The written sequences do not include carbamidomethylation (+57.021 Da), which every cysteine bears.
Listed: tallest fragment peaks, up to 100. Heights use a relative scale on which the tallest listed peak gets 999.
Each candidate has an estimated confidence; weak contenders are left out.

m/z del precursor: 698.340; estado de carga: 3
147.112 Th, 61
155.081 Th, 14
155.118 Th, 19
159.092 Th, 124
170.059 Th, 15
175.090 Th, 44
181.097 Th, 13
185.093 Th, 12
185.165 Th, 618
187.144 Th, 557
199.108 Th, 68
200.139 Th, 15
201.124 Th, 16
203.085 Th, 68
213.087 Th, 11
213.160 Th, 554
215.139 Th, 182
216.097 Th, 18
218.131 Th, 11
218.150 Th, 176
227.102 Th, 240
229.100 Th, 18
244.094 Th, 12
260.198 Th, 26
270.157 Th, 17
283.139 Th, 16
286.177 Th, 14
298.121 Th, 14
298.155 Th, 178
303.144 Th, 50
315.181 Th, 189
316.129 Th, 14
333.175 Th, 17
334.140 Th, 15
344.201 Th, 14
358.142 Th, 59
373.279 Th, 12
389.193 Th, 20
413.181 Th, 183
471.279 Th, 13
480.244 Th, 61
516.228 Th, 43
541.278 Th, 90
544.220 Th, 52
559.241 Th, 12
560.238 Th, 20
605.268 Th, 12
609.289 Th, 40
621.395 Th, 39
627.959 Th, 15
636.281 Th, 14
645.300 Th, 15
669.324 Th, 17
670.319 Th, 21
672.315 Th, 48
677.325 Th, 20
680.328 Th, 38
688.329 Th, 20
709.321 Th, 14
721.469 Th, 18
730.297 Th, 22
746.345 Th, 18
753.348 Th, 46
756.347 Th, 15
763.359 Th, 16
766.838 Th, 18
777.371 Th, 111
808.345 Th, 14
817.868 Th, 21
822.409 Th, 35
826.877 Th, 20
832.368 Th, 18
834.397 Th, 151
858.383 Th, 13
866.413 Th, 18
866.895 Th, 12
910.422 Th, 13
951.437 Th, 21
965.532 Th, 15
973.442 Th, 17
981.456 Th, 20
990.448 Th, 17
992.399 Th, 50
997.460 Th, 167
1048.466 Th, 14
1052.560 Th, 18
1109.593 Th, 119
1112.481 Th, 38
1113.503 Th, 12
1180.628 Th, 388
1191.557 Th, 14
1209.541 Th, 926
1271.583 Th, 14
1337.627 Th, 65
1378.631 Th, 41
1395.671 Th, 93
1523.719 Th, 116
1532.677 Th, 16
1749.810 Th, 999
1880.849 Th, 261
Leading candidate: IVMPEWKPDYGPAEFDAK - 99%
Modifications: none
Intensity explained: 70%
Backbone bonds with an ion: 17 of 17
Neutral mass: 2091.998 Da
Peaks accounted for:
m/z 147.112: y1+
m/z 155.081: internal GP
m/z 159.092: imm(W)
m/z 185.093: internal PD-CO
m/z 185.165: a2+
m/z 199.108: internal PE-CO
m/z 200.139: y2-H2O+
m/z 201.124: y2-NH3+
m/z 213.087: internal PD
m/z 213.160: b2+
m/z 218.150: y2+
m/z 227.102: internal PE
m/z 229.100: internal MP
m/z 298.121: internal EW-H2O
m/z 315.181: internal WK
m/z 316.129: internal EW
m/z 333.175: y3+
m/z 334.140: internal FDA
m/z 344.201: b3+
m/z 358.142: internal MPE
m/z 389.193: y7++
m/z 413.181: internal PEW
m/z 480.244: y4+
m/z 541.278: internal PEWK
m/z 544.220: internal MPEW
m/z 560.238: internal PAEFD
m/z 605.268: y11++
m/z 609.289: y5+
m/z 669.324: y12++
m/z 680.328: y6+
m/z 753.348: y13-H2O++
m/z 777.371: y7+
m/z 817.868: y14-H2O++
m/z 826.877: y14++
m/z 834.397: y8+
m/z 866.413: y15-H2O++
m/z 866.895: y15-NH3++
m/z 981.456: y17-H2O++
m/z 990.448: y17++
m/z 997.460: y9+
m/z 1112.481: y10+
m/z 1209.541: y11+
m/z 1337.627: y12+
m/z 1395.671: b12-H2O+
m/z 1523.719: y13+
m/z 1749.810: y15+
m/z 1880.849: y16+

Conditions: Source organism: Nematostella vectensis. Proteolysis: trypsin. These spectra were measured on Q Exactive. The software merged each recognised isotope cluster into one peak at charge 1.